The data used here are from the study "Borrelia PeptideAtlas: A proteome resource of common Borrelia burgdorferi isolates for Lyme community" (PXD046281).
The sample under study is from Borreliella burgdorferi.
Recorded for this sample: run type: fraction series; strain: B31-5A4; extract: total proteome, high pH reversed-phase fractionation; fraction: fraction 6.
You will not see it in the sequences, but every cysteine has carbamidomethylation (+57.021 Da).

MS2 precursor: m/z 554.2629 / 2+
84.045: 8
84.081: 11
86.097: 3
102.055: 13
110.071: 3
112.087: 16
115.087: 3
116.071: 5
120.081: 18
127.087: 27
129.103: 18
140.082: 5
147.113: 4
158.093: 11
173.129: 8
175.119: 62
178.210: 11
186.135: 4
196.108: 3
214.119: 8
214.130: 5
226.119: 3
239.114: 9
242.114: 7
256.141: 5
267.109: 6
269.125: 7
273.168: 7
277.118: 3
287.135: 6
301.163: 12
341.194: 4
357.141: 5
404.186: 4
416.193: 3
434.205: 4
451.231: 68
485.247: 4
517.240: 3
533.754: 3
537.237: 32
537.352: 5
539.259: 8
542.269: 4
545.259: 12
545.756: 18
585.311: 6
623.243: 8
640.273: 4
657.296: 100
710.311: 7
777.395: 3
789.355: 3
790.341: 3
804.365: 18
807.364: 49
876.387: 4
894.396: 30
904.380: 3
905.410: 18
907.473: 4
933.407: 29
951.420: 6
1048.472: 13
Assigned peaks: no ion series assigned
Plausible peptides: unassigned
Precursor neutral mass: 1106.511 Da